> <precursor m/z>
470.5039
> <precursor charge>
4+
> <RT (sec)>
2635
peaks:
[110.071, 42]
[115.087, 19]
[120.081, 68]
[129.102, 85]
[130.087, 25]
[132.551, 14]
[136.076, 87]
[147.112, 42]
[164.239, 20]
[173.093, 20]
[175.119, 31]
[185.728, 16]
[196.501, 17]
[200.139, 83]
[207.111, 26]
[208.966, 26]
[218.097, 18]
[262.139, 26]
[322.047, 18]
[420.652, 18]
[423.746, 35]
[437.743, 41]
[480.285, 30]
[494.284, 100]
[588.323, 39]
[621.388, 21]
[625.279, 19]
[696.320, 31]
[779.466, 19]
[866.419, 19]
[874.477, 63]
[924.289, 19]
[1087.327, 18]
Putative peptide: KFAREEIIPVAAEYDK, 0.90
Modified residues: none; Molecular formula: C86H135N21O26; Calculated mass: 1877.9887 Da; Precursor mass error: -1.2 ppm; Matched intensity: 51%; Species: Homo sapiens; Precursor neutral mass: 1877.986 Da; Order taken from the database: K1-I7, P9-V10, A12-Y14
Fragment assignments: 120.081 Imm-F, 129.102 y(1)-H2O, 130.087 y(1)-NH3, 136.076 Imm-Y, 147.112 y(1), 262.139 y(2), 437.743 b(7)^2, 494.284 b(8)^2, 625.279 y(5), 696.320 y(6), 874.477 b(7)

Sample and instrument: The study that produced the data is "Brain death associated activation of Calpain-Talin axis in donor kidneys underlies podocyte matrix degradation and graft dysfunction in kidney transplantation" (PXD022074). Taxon: Homo sapiens. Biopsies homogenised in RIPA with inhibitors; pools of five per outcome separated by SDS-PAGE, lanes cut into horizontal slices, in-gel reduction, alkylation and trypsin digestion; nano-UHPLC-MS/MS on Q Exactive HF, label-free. Sample conditions: run type: fraction series; material: kidney cortex biopsy, pooled; fraction: gel slice 15. Enzyme used for proteolysis: trypsin. Note that the instrument was Q Exactive HF.